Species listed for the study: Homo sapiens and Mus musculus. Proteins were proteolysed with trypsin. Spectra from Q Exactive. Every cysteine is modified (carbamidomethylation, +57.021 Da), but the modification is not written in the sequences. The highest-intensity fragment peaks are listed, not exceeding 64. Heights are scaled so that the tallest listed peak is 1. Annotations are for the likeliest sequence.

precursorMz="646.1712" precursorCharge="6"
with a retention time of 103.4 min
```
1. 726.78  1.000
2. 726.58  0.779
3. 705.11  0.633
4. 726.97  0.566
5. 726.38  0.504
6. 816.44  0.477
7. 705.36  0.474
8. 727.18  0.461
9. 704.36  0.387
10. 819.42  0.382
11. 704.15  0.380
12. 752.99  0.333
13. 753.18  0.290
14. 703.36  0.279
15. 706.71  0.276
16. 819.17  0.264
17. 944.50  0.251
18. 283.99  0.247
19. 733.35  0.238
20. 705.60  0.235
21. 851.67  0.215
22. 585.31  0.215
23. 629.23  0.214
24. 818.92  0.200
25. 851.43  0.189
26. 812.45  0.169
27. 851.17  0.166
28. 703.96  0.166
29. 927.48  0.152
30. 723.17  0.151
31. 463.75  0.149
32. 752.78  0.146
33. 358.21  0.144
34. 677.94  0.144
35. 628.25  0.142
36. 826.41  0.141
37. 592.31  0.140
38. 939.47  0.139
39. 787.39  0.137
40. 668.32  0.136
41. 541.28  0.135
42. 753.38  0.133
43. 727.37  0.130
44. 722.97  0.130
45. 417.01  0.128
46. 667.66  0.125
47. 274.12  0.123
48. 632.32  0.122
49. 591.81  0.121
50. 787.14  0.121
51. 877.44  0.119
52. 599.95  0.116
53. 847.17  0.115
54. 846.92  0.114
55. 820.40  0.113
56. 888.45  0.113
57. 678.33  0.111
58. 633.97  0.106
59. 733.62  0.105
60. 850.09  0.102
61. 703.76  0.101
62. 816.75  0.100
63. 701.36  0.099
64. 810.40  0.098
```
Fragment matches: y(5) at 632.32, y(6) +A at 703.36, y(7) +L at 816.44, y(8) +Q at 944.50, y(9) 2+ +H at 541.28, y(10) 2+ +T at 591.81, y(19) 3+ at 706.71, y(22) 3+ +EET at 826.41, y(26) 3+ at 939.47, b(3) +LML at 358.21, y(8)-NH3 at 927.48, y(8)-H2O 2+ at 463.75, b(15)-NH3 2+ at 818.92, y(10) 2+ isotope at 592.31
Likeliest peptide: LMLLEKDVNPGGKEETPGQRPAVTETHQLAELNEK
Est. probability: 90%
Molecular formula: C166H275N47O57S; Calculated mass: 3870.9786 Da; From protein: Serine/arginine repetitive matrix protein 2 (SRRM2, Q9UQ35); Taxon: Homo sapiens; Measured neutral mass: 3870.984 Da